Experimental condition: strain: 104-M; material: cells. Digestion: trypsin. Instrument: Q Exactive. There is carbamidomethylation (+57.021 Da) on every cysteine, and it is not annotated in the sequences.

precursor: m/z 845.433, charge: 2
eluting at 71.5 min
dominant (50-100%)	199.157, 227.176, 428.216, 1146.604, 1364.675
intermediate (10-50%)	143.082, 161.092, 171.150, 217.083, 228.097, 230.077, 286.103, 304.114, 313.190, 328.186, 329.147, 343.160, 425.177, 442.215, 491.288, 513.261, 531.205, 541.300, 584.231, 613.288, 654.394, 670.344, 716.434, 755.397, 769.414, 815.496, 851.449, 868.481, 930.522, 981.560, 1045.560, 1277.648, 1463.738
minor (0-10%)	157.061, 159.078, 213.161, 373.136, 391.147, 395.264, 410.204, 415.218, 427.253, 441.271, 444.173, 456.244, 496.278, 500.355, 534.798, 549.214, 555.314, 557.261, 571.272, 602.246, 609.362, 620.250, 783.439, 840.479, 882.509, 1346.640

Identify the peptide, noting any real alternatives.
VVNDIIDVISSESSAAA - 0.99

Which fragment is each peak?
428.216	b4
868.481	b8
541.300	b5
171.150	a2
769.414	b7
343.160	int. NDI
981.560	b9
654.394	b6
286.103	int. SSE-H2O
161.092	y2
851.449	b8-NH3
329.147	int. VND
143.082	y2-H2O
304.114	int. SSE
328.186	int. IDV
313.190	b3
456.244	int. NDII
410.204	b4-H2O
415.218	int. DVIS
441.271	int. IIDV
391.147	int. SSES
Likely interfering peptide: LLVSMTDDVSELVLR (2+, m/z 845.46): b2 227.176, y4 500.355, y6 716.434, y7 815.496, y9 1045.560, y10 1146.604, y11 1277.648, y12 1364.675, y13 1463.738